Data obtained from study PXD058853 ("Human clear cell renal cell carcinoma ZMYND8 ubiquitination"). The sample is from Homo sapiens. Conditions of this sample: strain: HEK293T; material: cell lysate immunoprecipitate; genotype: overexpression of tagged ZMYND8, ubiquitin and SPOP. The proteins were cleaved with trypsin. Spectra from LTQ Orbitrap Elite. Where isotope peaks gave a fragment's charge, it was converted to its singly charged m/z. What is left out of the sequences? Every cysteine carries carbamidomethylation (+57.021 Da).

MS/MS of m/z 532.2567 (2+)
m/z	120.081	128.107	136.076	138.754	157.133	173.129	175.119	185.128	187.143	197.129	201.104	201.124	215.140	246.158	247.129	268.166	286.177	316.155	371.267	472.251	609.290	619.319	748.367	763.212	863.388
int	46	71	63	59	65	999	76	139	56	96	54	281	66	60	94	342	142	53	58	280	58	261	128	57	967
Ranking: {"TVDEFPEAR": "very strong"}
Modifications: none | Elemental formula: C46H70N12O17 | Calculated mass: 1062.4982 Da | Precursor mass error: +0.6 ppm | Matched intensity: 69% | Cleavages seen: 6 of 8 | Termini: one end was not made by the enzyme | Order not shown by the fragments: T1-V2, P6-E7
Ion assignments:
| m/z | ion |
|---|---|
| 120.081 | imm F |
| 173.129 | a2 |
| 175.119 | y1 |
| 201.124 | b2 |
| 246.158 | y2 |
| 316.155 | b3 |
| 472.251 | y4 |
| 619.319 | y5 |
| 748.367 | y6 |
| 863.388 | y7 |